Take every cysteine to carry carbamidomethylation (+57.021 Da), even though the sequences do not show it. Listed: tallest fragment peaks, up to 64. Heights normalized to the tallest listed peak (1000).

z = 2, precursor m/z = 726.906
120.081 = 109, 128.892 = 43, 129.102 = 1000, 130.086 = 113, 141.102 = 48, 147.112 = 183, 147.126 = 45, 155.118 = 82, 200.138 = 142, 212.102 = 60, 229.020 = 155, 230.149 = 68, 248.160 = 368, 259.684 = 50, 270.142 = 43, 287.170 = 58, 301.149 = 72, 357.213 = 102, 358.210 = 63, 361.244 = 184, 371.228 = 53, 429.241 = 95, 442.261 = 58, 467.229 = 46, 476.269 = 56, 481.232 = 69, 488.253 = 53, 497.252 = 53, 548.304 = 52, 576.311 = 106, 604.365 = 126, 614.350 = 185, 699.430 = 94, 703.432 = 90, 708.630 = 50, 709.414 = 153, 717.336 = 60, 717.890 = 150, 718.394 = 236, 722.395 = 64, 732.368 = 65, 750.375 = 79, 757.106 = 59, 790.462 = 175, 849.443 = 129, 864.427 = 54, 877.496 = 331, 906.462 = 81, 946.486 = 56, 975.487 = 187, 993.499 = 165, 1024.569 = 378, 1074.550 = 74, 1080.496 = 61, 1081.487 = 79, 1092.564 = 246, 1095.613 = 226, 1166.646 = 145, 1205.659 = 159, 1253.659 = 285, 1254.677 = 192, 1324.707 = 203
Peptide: KASAAFSSVGSVITK - 99%
Chemical formula: C64H109N17O21 | Calculated mass: 1451.7984 Da | Matched intensity: 72% | Backbone bonds with an ion: 14 of 14 | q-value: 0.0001 | Protein: Tumor protein D52 (TPD52, P55327) | Location: 149-163 | Species: Homo sapiens
Explained peaks: 147.11 = y1 +K, 248.16 = y2 +T, 361.24 = y3 +I, 604.37 = y6 +GSV, 703.43 = y7 +V, 790.46 = y8 +S, 877.50 = y9 +S, 1024.57 = y10 +F, 548.30 = y11^2+ +A, 1166.65 = y12 +A, 1253.66 = y13 +S, 1324.71 = y14 +A, 200.14 = b2 +KA, 287.17 = b3 +S, 358.21 = b4 +A, 429.24 = b5 +A, 576.31 = b6 +F, 750.38 = b8 +SS, 849.44 = b9 +V, 906.46 = b10 +G, 993.50 = b11 +S, 497.25 = b11^2+, 1092.56 = b12 +V, 1205.66 = b13 +I, 129.10 = y1-H2O, 130.09 = y1-NH3, 230.15 = y2-H2O, 270.14 = b3-NH3, 732.37 = b8-H2O, 975.49 = b11-H2O, 1074.55 = b12-H2O, 718.39 = p-NH3^2+, 301.15 = int(ASAA), 357.21 = int(GSVI), 120.08 = F immonium

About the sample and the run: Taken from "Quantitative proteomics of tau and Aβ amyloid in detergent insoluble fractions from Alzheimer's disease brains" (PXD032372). Organism of origin: Homo sapiens. Recorded for this sample: material: frontal cortex; clinical group: Alzheimer's disease. Peptides were generated by digestion with Lys-N. Instrument and fragmentation method: Orbitrap Eclipse, HCD.